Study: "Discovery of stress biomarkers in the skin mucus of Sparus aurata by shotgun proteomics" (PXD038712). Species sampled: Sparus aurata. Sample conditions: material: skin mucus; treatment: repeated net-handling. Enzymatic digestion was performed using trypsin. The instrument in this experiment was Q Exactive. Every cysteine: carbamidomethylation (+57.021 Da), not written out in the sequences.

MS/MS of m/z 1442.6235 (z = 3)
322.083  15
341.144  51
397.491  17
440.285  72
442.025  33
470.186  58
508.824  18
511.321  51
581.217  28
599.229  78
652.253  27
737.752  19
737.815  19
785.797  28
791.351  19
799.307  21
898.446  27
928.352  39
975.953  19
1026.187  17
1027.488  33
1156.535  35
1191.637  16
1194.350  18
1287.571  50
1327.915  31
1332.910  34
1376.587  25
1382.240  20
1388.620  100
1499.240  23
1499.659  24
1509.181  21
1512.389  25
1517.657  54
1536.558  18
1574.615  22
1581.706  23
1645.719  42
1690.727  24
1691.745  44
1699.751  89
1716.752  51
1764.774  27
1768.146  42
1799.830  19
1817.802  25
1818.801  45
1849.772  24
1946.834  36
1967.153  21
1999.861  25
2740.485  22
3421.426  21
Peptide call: EAEPNEEEPGGGDRGPEVQATTEETAQETMEEEEEAPVPK
ID confidence: 90%
Mods: none | Precursor error: -1.7 ppm | Intensity explained: 60% | Bonds covered: 16 of 39 | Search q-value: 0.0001 | From protein: G1 to S phase transition 1, like (gspt1l, A0A671V8F5) | Protein's organism: Sparus aurata
Fragment annotation: 341.144 is int(EPN); 440.285 is y4; 470.186 is int(EPNE); 511.321 is y5; 599.229 is int(PNEEE); 652.253 is b6-18; 799.307 is b7; 898.446 is y8; 928.352 is b8; 1027.488 is y9; 1156.535 is y10; 1287.571 is y11; 1332.910 is y37(3+); 1388.620 is y12; 1499.659 is y13-18; 1517.657 is y13; 1645.719 is y14; 1699.751 is y32(2+); 1716.752 is y15; 1817.802 is y16; 1818.801 is y16 iso1; 1849.772 is b18; 1946.834 is y17